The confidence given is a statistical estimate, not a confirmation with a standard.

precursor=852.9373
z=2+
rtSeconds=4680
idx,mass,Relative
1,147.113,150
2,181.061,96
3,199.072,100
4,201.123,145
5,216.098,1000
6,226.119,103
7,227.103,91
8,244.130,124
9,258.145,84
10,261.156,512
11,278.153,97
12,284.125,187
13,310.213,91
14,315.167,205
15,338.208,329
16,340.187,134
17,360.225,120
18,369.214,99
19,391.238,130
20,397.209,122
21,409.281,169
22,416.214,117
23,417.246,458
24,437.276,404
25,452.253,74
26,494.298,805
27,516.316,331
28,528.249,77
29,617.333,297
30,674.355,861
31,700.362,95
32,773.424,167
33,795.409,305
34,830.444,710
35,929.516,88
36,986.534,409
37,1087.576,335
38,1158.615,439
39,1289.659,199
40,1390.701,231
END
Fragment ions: {"y(1)": 147.113, "y(2)": 278.153, "y(3)": 391.238, "y(5)": 617.333, "y(6)": 674.355, "y(7)": 773.424, "y(8)": 830.444, "y(9)": 929.516, "y(10)": 986.534, "y(11)": 1087.576, "y(12)": 1158.615, "y(13)": 1289.659, "y(14)": 1390.701, "b(2)": 216.098, "b(3)": 315.167, "b(4)": 416.214, "b(2)-NH3": 199.072, "int VT": 201.123, "int PE": 227.103, "int TGV": 258.145, "int GPE": 284.125, "int PEL": 340.187, "int GPEL": 397.209}
Candidate peptides:
1. SQVTMATGVGVGPELMK - confident
Mods: none
Formula: C72H125N19O24S2
Precursor mass error: +0.8 ppm
Share of listed intensity explained: 60%
Order not shown by the fragments: S1-Q2, P13-E14

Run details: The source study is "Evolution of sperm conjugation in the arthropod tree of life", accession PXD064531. Conditions of this sample: organism: Cuerna striata; material: spermatostyles (pooled from several males); extract: SDS-PAGE gel slice, in-gel tryptic digest; fraction: gel slice 4. Enzyme: trypsin. The data come from Orbitrap Fusion Lumos.